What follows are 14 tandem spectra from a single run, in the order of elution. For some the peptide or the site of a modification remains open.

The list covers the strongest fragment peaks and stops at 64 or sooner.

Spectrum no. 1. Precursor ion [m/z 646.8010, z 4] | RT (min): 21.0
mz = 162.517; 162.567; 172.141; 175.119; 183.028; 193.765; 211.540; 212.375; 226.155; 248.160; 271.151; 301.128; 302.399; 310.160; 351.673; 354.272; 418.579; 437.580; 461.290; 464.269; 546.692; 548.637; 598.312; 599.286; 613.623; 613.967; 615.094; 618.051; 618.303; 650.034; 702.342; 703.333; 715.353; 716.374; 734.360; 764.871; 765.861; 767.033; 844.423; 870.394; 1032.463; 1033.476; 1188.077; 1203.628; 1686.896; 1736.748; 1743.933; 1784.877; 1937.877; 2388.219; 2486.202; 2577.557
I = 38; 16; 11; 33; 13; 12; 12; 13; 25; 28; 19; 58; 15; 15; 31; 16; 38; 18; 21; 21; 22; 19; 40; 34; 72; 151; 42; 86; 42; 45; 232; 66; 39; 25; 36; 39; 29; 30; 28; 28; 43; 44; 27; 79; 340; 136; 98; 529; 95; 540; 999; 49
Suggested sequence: unknown

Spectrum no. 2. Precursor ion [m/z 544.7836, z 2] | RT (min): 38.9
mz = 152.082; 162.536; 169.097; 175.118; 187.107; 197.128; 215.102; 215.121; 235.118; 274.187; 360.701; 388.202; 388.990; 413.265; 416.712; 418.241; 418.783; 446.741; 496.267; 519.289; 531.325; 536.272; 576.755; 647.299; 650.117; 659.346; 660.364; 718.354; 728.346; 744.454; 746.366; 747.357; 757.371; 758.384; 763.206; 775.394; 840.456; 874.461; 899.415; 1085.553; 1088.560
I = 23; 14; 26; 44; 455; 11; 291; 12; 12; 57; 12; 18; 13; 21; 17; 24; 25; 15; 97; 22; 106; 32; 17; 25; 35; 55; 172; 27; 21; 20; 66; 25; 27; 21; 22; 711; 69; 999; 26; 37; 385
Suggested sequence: DVVDEIRDK (good, 85%)
Mods: none; Theoretical neutral mass: 1087.5510 Da; Intensity explained: 78%
Labelled peaks:
a2 187.107
b2 215.102
y6^2+ 388.202
y3 418.241
y4 531.325
p-17^2+ 536.272
y5 660.364
y6 775.394
y7 874.461
p 1088.560

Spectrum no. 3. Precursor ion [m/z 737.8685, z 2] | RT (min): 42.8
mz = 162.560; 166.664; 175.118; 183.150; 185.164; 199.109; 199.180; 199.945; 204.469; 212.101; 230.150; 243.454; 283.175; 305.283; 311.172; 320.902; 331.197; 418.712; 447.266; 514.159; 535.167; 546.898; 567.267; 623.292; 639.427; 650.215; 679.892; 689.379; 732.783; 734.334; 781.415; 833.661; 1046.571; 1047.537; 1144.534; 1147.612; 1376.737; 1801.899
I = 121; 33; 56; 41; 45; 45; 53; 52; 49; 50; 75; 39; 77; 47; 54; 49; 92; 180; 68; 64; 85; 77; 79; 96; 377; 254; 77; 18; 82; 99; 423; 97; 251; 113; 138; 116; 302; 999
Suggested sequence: TKTPVS[Phospho]PPLSPDR (fair, 80%)
Labelled peaks:
y1 175.118
b2 230.150
b3 331.197
y11^2+ 623.292
y7 781.415
y10-98 1046.571
y10 1144.534
y11-98 1147.612

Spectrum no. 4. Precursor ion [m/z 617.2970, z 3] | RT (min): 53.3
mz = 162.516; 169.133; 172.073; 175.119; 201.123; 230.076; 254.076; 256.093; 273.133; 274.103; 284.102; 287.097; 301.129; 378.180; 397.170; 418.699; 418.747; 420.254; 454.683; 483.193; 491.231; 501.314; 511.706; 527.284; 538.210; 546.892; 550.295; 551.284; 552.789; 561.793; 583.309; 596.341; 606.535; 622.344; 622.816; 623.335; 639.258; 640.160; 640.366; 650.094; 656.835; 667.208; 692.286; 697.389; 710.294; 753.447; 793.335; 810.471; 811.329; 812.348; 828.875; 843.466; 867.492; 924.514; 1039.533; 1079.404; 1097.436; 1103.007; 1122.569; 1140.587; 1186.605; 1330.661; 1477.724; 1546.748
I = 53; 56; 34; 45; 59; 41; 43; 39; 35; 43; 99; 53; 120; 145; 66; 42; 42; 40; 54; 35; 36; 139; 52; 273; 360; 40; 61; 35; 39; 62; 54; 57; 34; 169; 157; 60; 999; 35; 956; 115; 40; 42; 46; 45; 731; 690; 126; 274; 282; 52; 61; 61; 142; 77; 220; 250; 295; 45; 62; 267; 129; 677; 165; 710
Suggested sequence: no confident match

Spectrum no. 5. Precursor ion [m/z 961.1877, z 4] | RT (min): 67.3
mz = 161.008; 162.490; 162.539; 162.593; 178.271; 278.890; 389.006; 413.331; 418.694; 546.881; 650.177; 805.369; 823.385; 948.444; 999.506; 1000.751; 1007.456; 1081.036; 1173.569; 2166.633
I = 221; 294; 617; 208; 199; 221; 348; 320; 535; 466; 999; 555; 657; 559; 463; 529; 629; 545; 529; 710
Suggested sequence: unknown

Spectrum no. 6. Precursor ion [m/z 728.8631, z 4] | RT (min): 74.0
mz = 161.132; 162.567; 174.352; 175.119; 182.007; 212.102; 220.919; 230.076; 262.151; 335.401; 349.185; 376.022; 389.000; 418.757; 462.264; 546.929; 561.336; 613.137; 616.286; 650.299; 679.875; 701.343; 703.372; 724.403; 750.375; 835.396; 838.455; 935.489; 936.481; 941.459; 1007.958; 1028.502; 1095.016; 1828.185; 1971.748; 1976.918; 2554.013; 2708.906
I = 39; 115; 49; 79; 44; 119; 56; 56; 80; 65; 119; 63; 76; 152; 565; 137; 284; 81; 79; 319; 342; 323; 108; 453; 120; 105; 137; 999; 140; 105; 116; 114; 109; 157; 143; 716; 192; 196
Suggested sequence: no peptide assigned

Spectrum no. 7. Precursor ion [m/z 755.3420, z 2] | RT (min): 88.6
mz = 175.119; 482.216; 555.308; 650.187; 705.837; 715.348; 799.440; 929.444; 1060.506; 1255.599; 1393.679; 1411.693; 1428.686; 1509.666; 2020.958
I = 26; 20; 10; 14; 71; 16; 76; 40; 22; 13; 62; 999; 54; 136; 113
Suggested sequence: [Acetyl]-MEQLS[Phospho]PEEIRR (good, 90%)
Mods: acetylation on the N-terminus and phosphorylation on S5; Theoretical neutral mass: 1508.6694 Da; Intensity explained: 7%
Labelled peaks:
y1 175.119
y9-98^2+ 555.308
y6 799.440

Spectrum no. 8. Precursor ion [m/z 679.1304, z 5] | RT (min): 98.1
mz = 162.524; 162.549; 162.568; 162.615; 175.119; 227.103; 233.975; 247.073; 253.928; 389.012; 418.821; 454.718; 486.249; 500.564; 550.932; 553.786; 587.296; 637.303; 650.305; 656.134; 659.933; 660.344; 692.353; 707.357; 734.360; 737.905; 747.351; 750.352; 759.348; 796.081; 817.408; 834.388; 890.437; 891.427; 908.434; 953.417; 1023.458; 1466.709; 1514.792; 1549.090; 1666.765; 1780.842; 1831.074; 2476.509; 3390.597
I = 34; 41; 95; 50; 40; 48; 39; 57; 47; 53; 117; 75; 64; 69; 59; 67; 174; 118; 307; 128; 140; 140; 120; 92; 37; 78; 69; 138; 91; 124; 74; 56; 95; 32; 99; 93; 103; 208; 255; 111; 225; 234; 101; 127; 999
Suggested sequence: unassigned

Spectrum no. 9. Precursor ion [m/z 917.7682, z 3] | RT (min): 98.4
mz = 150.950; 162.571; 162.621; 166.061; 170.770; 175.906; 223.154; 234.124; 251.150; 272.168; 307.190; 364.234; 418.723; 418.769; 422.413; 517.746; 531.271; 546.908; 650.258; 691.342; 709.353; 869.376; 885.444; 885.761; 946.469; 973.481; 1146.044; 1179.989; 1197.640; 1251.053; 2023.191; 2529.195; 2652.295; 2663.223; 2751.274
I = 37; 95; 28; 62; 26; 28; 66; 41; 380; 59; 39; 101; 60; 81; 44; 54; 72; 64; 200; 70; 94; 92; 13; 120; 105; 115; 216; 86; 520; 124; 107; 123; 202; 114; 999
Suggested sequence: LHLDETPSEEVHS[Phospho]PGGLGATLPQMR (tentative, 55%)
Labelled peaks:
a2 223.154
b2 251.150
b3 364.234
y4 531.271
b6-18 691.342
b6 709.353
y12 1197.640
p 2751.274

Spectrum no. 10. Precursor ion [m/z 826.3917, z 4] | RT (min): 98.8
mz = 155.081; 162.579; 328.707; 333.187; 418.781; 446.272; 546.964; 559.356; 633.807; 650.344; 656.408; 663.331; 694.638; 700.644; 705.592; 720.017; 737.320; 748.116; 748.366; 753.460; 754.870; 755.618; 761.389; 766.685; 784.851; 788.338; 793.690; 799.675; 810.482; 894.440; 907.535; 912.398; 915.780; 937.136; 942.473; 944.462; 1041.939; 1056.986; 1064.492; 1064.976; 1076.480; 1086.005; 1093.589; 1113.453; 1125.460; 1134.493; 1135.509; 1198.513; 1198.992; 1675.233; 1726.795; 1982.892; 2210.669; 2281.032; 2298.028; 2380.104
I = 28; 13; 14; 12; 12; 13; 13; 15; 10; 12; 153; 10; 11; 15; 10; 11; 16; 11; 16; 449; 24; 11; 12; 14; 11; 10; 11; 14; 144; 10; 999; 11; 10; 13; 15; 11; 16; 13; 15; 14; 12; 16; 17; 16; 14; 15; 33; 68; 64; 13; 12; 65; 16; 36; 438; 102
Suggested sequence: no confident match

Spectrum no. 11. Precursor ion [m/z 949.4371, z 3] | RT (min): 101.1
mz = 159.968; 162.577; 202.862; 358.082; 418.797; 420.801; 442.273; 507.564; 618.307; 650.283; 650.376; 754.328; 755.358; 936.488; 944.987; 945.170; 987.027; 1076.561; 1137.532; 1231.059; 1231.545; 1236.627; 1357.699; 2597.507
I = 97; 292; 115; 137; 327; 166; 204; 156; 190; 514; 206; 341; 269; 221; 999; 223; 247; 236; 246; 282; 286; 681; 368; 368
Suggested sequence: AGASVAC[Carbamidomethyl]C[Carbamidomethyl]T[Phospho]PLQTLTPFHVHNPTMR (tentative, 50%); or AGAS[Phospho]VAC[Carbamidomethyl]C[Carbamidomethyl]TPLQTLTPFHVHNPTMR (speculative, 5%)
Labelled peaks (best match):
y5 618.307
y6 755.358
y16-17^2+ 936.488
y16^2+ 944.987
y20^2+ 1231.059

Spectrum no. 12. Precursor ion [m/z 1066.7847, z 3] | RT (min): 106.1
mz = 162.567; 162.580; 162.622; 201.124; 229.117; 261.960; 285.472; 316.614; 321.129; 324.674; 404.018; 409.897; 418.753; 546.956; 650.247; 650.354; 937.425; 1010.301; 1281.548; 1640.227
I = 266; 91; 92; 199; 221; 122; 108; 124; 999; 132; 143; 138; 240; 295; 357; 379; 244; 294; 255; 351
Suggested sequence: no reliable match

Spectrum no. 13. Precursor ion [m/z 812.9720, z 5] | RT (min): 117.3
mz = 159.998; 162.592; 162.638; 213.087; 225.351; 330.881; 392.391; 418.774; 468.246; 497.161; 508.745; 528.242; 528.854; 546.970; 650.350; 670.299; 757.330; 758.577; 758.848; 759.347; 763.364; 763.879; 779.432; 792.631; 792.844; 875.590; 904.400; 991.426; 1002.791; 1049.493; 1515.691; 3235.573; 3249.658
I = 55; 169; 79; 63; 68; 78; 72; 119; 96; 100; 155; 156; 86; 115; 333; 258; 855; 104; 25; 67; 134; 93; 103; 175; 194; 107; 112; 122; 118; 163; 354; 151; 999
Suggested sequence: DPFSVKFEKPDFSGMAEGGALQSGHYATDSFSSDYSAK (tentative, 60%)
Labelled peaks:
b2 213.087
y4 468.246
b5-18 528.242
y6 670.299
y7 757.330
y8 904.400
y9 991.426
b20^2+ 1049.493

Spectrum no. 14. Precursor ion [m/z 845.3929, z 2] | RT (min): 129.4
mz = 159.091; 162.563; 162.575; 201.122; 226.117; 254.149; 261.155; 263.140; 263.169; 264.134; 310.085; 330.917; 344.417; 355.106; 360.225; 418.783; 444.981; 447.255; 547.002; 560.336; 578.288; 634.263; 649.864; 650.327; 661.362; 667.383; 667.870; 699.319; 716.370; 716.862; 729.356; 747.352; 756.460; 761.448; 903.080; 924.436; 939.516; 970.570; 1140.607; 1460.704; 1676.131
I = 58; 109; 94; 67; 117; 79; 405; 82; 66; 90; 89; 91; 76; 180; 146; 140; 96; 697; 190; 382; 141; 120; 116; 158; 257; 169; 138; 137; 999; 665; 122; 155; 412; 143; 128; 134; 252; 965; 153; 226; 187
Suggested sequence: none found

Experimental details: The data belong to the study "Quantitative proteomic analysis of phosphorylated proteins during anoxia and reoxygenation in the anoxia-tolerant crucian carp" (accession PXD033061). The analysed material came from Carassius carassius. The study asks how protein phosphorylation in the brain and liver of the anoxia-tolerant crucian carp changes during anoxia and reoxygenation. Fish were kept 5 days in normoxia, 5 days in anoxia, or 5 days in anoxia followed by 1 day of reoxygenation, and phosphopeptides were quantified label-free. This deposit holds only brain runs. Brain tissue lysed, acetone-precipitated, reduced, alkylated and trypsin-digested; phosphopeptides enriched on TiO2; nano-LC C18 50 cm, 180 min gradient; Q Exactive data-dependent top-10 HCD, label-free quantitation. Experimental condition: material: brain; extract: phosphopeptides (TiO2 enrichment). Digestion: trypsin. Measured on Q Exactive.